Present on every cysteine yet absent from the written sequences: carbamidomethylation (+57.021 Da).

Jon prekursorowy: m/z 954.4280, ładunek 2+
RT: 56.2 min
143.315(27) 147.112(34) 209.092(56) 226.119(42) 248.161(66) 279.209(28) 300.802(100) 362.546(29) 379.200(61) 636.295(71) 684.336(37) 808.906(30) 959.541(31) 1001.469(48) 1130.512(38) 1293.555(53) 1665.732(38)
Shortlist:
- NKEDQYEHLDAADMTK: 99%
PTMs: none
Intensity explained: 52%
Source protein: Heat shock 70 kDa protein 4 (Hspa4, O88600)
Measured neutral mass: 1906.841 Da
Order taken from the database: N1-Q5, H8-D10, A11-D13
Labelled peaks: y1 at 147.112, y2 at 248.161, y3 at 379.200, y6 at 636.295, y9 at 1001.469, y10 at 1130.512, y11 at 1293.555, b2-NH3 at 226.119

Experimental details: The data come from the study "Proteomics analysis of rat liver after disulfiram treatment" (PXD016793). Sample origin: Rattus norvegicus. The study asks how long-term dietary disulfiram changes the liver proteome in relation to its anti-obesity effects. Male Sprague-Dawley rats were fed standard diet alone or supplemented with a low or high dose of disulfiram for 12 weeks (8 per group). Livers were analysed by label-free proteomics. Conditions of this sample: strain: Sprague-Dawley; material: liver; treatment: none (standard diet alone); dose: 0 mg/kg body weight; medium: standard diet; time: 12 weeks. Protease used: trypsin. The instrument was Q Exactive, and the fragmentation method was HCD.